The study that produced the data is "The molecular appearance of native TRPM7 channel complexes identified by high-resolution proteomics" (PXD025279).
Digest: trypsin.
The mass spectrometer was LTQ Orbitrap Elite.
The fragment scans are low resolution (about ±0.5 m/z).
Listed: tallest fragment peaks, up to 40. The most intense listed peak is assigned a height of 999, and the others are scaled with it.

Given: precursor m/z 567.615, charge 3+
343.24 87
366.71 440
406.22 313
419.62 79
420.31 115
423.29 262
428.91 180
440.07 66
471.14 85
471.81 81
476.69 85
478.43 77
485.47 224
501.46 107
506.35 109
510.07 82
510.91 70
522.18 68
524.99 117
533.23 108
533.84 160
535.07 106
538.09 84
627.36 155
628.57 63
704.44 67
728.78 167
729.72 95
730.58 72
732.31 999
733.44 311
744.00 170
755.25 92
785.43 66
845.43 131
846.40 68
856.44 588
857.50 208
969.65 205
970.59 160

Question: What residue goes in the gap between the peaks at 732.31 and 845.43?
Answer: gap=113.12; residue=leucine or isoleucine (L/I); residue mass=113.08

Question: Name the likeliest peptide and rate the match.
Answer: TLKPEDTAIYYC[Carbamidomethyl]AR [confident, 99%]

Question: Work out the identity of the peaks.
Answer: y3 406.22; y5 732.31; y5^2+ 366.71; y6 845.43; y12^2+ 744.00; b3 343.24; b7 785.43; b8 856.44; b8^2+ 428.91; b9 969.65; b9^2+ 485.47; b12^2+ 728.78; b4-17 or y6^2+ 423.29; y5 isotope 733.44; y6 isotope 846.40; b8 isotope 857.50; b9 isotope 970.59

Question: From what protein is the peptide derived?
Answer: Ig-like domain-containing protein (ENSRNOG00000065040, A0A8I6A7R6, Rattus norvegicus), residues 106 to 119; it is shared, with other genes numbering 1.

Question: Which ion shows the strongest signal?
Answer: That's y5 at m/z 732.31, in other words the last 5 residues (YYCAR), charge 1+.